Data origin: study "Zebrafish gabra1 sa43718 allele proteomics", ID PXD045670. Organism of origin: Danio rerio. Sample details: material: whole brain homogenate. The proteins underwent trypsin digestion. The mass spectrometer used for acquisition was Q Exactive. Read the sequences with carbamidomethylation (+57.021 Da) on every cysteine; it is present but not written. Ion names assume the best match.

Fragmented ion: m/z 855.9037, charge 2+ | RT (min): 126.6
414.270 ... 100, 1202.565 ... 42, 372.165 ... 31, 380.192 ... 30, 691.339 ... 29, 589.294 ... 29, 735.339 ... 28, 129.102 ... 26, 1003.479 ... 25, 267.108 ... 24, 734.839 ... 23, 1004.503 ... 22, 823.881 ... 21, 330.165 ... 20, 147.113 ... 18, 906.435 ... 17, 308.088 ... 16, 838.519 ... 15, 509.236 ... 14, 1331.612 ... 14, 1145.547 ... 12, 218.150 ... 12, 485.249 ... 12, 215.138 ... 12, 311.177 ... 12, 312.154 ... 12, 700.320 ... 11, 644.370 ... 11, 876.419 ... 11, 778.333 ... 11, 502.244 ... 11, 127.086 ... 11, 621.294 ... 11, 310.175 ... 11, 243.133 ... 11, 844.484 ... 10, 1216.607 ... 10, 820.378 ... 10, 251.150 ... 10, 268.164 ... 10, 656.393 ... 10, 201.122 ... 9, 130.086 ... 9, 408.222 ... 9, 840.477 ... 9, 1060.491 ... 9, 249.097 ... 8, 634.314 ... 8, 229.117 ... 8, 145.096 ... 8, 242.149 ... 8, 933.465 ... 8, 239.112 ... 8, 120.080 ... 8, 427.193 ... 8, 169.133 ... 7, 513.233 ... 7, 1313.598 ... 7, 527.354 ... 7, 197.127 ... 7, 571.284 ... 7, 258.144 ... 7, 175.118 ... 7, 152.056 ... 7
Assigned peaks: [(147.11, "y1 +K"), (408.22, "y4 +GGF"), (634.31, "y6 +PE"), (691.34, "y7 +G"), (820.38, "y8 +E"), (933.47, "y9 +I"), (1145.55, "y11 +PD"), (1202.57, "y12 +G"), (1331.61, "y13 +E"), (734.84, "y14++ +H"), (243.13, "b2 +IE"), (380.19, "b3 +H"), (509.24, "b4 +E"), (778.33, "b7 +GPD"), (129.10, "y1-H2O"), (130.09, "y1-NH3"), (1313.60, "y13-H2O"), (215.14, "a2"), (120.08, "Imm-F"), (735.34, "y14++ iso1")]
First choice: IEHEGPDIEGPEGGFK
How sure: 0.99
PTMs: none
Mass error: +1.9 ppm
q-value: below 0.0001
Protein match: AHNAK nucleoprotein (ahnak, F1QZ50)
Species: Danio rerio
Measured neutral mass: 1709.793 Da
Order not fixed by the main ion series: I1-E2, P6-D7, P11-E12, G13-F15